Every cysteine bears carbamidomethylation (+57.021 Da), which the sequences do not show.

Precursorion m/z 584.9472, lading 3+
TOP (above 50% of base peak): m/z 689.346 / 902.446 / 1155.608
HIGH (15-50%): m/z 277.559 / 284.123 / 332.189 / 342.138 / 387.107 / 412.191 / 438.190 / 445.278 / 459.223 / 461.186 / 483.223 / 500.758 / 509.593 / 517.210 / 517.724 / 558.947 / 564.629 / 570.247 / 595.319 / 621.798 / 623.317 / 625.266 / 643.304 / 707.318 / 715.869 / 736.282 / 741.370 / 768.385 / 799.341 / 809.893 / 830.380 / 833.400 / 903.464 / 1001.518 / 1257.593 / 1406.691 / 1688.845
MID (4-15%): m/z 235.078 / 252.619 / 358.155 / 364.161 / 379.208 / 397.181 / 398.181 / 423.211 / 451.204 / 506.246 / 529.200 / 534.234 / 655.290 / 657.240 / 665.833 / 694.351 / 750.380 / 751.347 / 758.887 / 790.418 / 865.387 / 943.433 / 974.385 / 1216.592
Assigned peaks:
* 332.189 = y3 +GQK
* 445.278 = y4 +L
* 689.346 = y6 +DE
* 902.446 = y8 +NV
* 1001.518 = y9 +V
* 1155.608 = y11 +PG
* 1406.691 = y13 +NH
* 461.186 = b4
* 483.223 = b9++
* 758.887 = y14-H2O++
* 397.181 = b4-CH4SO
* 451.204 = int. AQNH
Matches:
1) M[Oxidation]AQNHPGVNVDELGQK, probability 80%
2) MAQNHP[Oxidation]GVNVDELGQK, probability 15%
Source protein: Mucin-2 (Muc5b, E9Q5I3)
Observed mass: 1751.820 Da

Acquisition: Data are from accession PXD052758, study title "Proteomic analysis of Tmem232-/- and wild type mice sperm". The specimen is from Mus musculus. Conditions of this sample: material: sperm from caudal epididymis; time: 8 weeks old; multiplexed genotypes: Tmem232 knockout and wild type. Cleaved with trypsin. Acquisition was done on timsTOF Pro. These are deconvoluted peaks, so an ion of higher charge, the precursor included, can appear at its 1+ m/z.